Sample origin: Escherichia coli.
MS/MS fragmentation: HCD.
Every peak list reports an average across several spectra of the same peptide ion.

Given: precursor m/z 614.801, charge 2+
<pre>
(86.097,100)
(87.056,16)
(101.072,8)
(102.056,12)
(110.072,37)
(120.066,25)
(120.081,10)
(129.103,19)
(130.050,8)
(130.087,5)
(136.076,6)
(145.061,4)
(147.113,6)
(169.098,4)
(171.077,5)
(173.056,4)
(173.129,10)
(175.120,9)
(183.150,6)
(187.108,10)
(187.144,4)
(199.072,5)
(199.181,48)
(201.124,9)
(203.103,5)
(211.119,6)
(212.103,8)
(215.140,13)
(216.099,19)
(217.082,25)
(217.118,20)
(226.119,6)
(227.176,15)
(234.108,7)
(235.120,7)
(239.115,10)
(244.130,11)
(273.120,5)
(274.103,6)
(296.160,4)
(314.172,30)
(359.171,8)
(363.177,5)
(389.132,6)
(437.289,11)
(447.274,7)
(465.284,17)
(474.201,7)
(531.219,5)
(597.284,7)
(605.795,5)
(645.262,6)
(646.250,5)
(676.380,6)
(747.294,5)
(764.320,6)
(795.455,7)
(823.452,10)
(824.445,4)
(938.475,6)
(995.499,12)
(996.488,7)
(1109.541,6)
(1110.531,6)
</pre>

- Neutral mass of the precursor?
  Multiplying (m/z − 1.00728) by 2 gives a neutral mass of 1227.587 Da.

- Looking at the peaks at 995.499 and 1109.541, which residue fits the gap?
  It works out to 114.042, which fits asparagine (N) (residue mass 114.043).

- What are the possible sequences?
  IITHPNFN(deam)GNT
Probability: 0.99

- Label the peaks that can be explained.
  m/z 86.097: immonium L/I
m/z 87.056: immonium N
m/z 102.056: y1-18
m/z 110.072: immonium H
m/z 120.066: y1
m/z 120.081: immonium F
m/z 145.061: int N(deam)G-28
m/z 173.056: int N(deam)G
m/z 187.144: int IT-28
m/z 199.181: a2
m/z 211.119: int TH-28
m/z 212.103: int PN
m/z 215.140: int IT
m/z 216.099: y2-18
m/z 217.082: y2-17
m/z 227.176: b2
m/z 234.108: y2
m/z 235.120: int HP
m/z 239.115: int TH
m/z 273.120: y3-18
m/z 274.103: y3-17
m/z 359.171: int PNF
m/z 389.132: y4-17
m/z 437.289: a4
m/z 447.274: b4-18
m/z 465.284: b4
m/z 474.201: int PNFN(deam)
m/z 531.219: int PNFN(deam)G
m/z 605.795: parent-18^2
m/z 645.262: int PNFN(deam)GN
m/z 676.380: b6
m/z 747.294: y7-17
m/z 764.320: y7
m/z 795.455: a7
m/z 823.452: b7
m/z 824.445: b7 isotope
m/z 938.475: b8
m/z 995.499: b9
m/z 996.488: b9 isotope
m/z 1109.541: b10
m/z 1110.531: b10 isotope

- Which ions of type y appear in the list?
  y1, y2 and y7.

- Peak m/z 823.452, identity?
  You are looking at b7 at m/z 823.452, which corresponds to the first 7 residues (IITHPNF), charge 1+.

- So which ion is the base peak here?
  The m/z 86.097 peak is immonium L/I, meaning the immonium ion of leucine or isoleucine.

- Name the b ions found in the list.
  b2, b4, b6, b7, b8, b9 and b10.